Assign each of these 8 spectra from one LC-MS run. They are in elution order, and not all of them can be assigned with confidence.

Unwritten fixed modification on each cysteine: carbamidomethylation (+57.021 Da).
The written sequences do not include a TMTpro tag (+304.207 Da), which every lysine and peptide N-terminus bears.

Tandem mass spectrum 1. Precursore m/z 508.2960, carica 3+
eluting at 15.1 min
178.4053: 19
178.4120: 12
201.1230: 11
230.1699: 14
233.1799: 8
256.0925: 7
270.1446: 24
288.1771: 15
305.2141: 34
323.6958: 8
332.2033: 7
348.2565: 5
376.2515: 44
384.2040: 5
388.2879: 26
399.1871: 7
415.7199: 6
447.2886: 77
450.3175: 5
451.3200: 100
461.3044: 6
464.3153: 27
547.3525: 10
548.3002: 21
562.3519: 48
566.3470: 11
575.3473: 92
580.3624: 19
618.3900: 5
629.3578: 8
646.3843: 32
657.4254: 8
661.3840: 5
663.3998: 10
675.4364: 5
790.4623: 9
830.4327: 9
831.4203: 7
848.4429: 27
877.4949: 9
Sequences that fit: {"AAQASDLE[Dehydrated]K": "75%"}
Neutral mass: 1521.866 Da
Annotation: 305.2141: cleaved tag | 348.2565: a1 | 376.2515: b1 | 447.2886: b2 | 451.3200: y1 | 547.3525: a3 | 562.3519: y2 | 575.3473: b3 | 618.3900: a4 | 629.3578: b4-NH3 | 646.3843: b4 | 657.4254: y3-H2O | 675.4364: y3 | 790.4623: y4 | 830.4327: b6-H2O | 831.4203: b6-NH3 | 848.4429: b6 | 877.4949: y5

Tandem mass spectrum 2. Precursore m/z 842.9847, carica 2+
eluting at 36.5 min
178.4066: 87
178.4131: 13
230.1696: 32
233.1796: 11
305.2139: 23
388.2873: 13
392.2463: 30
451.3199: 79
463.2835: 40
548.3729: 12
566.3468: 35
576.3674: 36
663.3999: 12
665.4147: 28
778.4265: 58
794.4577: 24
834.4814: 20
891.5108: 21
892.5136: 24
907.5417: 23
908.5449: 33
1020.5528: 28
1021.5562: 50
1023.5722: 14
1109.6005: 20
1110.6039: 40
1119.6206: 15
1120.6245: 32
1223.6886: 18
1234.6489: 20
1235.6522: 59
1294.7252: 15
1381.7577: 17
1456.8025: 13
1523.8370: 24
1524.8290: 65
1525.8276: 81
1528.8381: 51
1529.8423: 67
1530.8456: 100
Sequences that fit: {"SAISDIEVDK": "99%"}
Cleavages seen: 9 of 9
Neutral mass: 1683.955 Da
Annotation: 305.2139: cleaved tag | 392.2463: b1 | 451.3199: y1 | 463.2835: b2 | 548.3729: a3 | 566.3468: y2 | 576.3674: b3 | 663.3999: b4 | 665.4147: y3 | 778.4265: b5 | 794.4577: y4 | 891.5108: b6 | 907.5417: y5 | 1020.5528: b7 | 1109.6005: y7 | 1119.6206: b8 | 1234.6489: b9

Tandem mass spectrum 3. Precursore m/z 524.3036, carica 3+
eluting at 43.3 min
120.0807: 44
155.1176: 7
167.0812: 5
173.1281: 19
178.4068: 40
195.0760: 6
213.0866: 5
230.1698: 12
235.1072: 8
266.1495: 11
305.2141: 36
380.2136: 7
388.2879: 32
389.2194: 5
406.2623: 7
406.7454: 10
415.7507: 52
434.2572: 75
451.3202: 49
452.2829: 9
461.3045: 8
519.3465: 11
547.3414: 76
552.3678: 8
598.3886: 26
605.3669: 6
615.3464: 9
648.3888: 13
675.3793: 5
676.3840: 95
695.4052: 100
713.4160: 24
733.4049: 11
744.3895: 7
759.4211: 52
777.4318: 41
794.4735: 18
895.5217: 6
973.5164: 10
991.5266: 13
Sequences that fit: {"ELETVD[Dehydrated]FK": "85%"}
Cleavages seen: 7 of 7
Neutral mass: 1569.889 Da
Annotation: 120.0807: immonium F | 305.2141: cleaved tag | 406.2623: a1 | 434.2572: b1 | 451.3202: y1 | 519.3465: a2 | 547.3414: b2 | 598.3886: y2 | 648.3888: a3 | 676.3840: b3 | 695.4052: y3 | 759.4211: b4-H2O | 777.4318: b4 | 794.4735: y4 | 895.5217: y5 | 973.5164: b6

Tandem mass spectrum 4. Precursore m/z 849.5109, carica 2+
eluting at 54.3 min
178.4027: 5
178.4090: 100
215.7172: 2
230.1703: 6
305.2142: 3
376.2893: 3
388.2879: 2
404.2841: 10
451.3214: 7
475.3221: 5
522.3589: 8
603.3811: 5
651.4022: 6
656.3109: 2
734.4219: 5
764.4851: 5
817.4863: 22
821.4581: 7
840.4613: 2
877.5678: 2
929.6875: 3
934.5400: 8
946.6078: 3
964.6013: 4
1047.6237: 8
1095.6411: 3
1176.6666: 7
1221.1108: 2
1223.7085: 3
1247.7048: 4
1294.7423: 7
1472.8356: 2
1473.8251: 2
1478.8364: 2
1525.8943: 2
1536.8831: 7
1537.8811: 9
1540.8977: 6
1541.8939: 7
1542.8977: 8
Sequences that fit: {"VAQMSLIEAK": "99%"}
Cleavages seen: 9 of 9
Neutral mass: 1697.007 Da
Annotation: 305.2142: cleaved tag | 376.2893: a1 | 404.2841: b1 | 451.3214: y1 | 475.3221: b2 | 522.3589: y2 | 603.3811: b3 | 651.4022: y3 | 734.4219: b4 | 764.4851: y4 | 821.4581: b5 | 877.5678: y5 | 934.5400: b6 | 964.6013: y6 | 1047.6237: b7 | 1095.6411: y7 | 1176.6666: b8 | 1223.7085: y8 | 1247.7048: b9 | 1294.7423: y9

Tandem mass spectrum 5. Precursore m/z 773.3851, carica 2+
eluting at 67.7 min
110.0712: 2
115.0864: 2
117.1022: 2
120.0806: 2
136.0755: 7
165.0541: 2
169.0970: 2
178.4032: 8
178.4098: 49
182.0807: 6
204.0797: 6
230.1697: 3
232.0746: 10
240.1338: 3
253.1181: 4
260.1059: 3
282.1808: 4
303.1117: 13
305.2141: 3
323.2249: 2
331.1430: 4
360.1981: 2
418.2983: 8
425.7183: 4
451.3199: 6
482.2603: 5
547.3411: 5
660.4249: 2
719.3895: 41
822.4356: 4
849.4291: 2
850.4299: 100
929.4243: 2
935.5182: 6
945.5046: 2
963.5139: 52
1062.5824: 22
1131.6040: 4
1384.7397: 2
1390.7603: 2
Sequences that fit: {"IEGDMIVCAAY": "99%"}
Cleavages seen: 8 of 10
Neutral mass: 1544.756 Da
Annotation: 136.0755: immonium Y | 182.0807: y1 | 204.0797: int. CA-CO | 232.0746: int. CA | 253.1181: y2 | 260.1059: int. VC | 303.1117: int. CAA | 305.2141: cleaved tag | 331.1430: int. VCA | 418.2983: b1 | 547.3411: b2 | 719.3895: b4 | 822.4356: a5 | 850.4299: b5 | 935.5182: a6 | 945.5046: b6-H2O | 963.5139: b6 | 1062.5824: b7

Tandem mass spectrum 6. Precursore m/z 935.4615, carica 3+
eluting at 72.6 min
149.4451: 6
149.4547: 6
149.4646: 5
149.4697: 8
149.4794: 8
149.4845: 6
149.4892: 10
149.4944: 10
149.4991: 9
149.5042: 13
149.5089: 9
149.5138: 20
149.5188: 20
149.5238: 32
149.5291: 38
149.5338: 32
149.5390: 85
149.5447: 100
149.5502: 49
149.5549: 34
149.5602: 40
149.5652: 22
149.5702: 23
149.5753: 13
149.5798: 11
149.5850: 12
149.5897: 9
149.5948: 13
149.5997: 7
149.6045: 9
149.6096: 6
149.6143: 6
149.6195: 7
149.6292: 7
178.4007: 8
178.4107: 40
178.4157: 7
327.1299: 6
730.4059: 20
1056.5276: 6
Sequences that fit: {"T[Dehydrated]DLNPDNLQGGDDLDPNYVLSSR": "20%", "TD[Dehydrated]LNPDNLQGGDDLDPNYVLSSR": "20%"}
These differ only in where the modification sits.
Neutral mass: 2803.363 Da
Annotation (first sequence): 730.4059: b4 | 1056.5276: b7

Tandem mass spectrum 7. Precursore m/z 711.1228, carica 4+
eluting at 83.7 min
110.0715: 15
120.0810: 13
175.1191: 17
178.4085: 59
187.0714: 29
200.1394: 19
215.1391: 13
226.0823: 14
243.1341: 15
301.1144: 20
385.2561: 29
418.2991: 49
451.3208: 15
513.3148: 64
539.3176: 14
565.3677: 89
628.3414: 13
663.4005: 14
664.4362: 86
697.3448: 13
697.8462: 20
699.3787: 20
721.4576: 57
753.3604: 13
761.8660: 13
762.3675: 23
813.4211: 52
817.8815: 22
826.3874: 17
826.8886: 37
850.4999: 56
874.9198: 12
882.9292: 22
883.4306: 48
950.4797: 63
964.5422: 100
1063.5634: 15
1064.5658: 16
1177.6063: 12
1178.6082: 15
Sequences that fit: {"IFVGENILEESENLHNADQPLR": "99%"}
Cleavages seen: 19 of 21
Neutral mass: 2840.462 Da
Annotation: 110.0715: immonium H | 120.0810: immonium F | 175.1191: y1 | 187.0714: int. GE | 215.1391: int. LE-CO | 243.1341: int. LE | 301.1144: int. GEN | 385.2561: y3 | 418.2991: b1 | 513.3148: y4 | 565.3677: b2 | 628.3414: y5 | 664.4362: b3 | 697.3448: y12^2 | 697.8462: y12^2 M+1 | 699.3787: y6 | 721.4576: b4 | 753.3604: y13-NH3^2 | 761.8660: y13^2 | 813.4211: y7 | 817.8815: y14-NH3^2 | 826.3874: y14^2 | 850.4999: b5 | 882.9292: y15^2 | 950.4797: y8 | 964.5422: b6 | 1063.5634: y9 | 1064.5658: y9 M+1 | 1177.6063: y10 | 1178.6082: y10 M+1

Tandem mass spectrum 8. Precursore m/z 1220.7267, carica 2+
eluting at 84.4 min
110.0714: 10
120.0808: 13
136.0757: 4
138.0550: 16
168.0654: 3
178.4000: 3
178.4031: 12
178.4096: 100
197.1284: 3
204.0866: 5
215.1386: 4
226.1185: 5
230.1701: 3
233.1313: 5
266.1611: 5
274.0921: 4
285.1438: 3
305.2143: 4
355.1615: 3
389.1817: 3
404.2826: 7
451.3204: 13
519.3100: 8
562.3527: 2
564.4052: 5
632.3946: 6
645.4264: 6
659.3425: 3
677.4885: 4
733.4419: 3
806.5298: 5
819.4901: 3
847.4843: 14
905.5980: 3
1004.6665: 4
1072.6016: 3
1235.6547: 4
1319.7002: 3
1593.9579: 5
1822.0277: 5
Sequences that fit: {"VDLTNPQYTVVVEIIK picked at isotope +1": "99%"}
Cleavages seen: 13 of 15
Neutral mass: 2439.439 Da (M+1 peak)
Annotation: 136.0757: immonium Y | 305.2143: cleaved tag | 389.1817: int. PQY | 404.2826: b1 | 451.3204: y1 | 519.3100: b2 | 564.4052: y2 | 632.3946: b3 | 677.4885: y3 | 733.4419: b4 | 806.5298: y4 | 819.4901: a5 | 847.4843: b5 | 905.5980: y5 | 1004.6665: y6 | 1072.6016: b7 | 1235.6547: b8

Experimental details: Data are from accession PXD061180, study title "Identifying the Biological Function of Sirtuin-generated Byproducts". This one is from Homo sapiens. Experimental condition: strain: HCT116; material: cell lysate; extract: soluble fraction after 48-58 °C heat gradient; multiplexed treatments: water control, O-acetyl-ADP-ribose, ADP-ribose, nicotinamide, NAD, AMP (1 mM each). Protein digestion was performed with trypsin. The fragmentation method was HCD, and the measurements were made on Orbitrap Fusion Lumos.